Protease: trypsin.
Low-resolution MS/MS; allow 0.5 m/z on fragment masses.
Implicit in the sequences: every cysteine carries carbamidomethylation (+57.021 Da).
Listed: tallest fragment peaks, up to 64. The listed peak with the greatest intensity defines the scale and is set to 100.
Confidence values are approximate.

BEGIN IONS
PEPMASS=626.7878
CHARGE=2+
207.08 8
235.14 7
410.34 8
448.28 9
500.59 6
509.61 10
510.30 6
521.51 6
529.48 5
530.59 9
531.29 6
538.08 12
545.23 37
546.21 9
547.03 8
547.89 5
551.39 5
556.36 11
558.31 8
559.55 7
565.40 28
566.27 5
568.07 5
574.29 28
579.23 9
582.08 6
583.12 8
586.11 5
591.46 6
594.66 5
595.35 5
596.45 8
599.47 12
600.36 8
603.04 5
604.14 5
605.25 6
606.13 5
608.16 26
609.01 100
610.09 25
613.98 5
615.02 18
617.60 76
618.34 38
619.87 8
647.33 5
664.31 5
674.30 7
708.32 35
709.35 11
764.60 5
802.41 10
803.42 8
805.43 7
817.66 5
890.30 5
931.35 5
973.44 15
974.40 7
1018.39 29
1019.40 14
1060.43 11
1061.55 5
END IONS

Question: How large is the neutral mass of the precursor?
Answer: Take the m/z, subtract 1.00728, multiply what remains by 2, and you get 1251.561 Da.

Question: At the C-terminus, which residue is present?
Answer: S, serine.

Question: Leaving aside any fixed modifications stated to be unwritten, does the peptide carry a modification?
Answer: No reportable modification.

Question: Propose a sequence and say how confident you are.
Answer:
1. SFSEKEPPASSS [0.99]

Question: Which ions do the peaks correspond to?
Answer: 617.60 parent-H2O^2, 545.23 y6, 708.32 b6, 1018.39 y10, 574.29 b11^2 or y11-H2O^2, 973.44 b9, 1019.40 y10 13C, 709.35 b6 13C, 1060.43 b10, 802.41 y8, 509.61 y10^2, 546.21 y6 13C, 579.23 b5, 448.28 y5, 207.08 a2, 235.14 b2, 805.43 b7, 974.40 b9 13C, 674.30 y7, 931.35 y9, 1061.55 b10 13C